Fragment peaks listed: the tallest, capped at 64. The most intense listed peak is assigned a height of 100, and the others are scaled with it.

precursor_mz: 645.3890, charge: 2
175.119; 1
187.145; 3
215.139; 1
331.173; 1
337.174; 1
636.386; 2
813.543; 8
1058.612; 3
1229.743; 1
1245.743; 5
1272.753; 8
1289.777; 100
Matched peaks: y1 (175.119), y7 (813.543), b2 (215.139), y9-NH3 (1058.612), a2 (187.145), parent-H2O^2+ (636.386), parent (1289.777)
Candidate sequences:
#1 TIFDAKRLIGR [90%]
Mods: none
Elemental formula: C58H100N18O15
Monoisotopic mass: 1288.7616 Da
Precursor error: +1.5 ppm
Source protein: Heat shock-related 70 kDa protein 2 (HSPA2, P54652)
Position in protein: 67-77
Organism: Homo sapiens
Neutral mass: 1288.763 Da
Residues the ladder does not order: T1-I2, F3-D4, A5-G10

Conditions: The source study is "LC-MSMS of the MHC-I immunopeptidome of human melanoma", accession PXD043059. This sample is of Homo sapiens origin. Digestion enzyme: none used. Instrument for these spectra: orbitrap.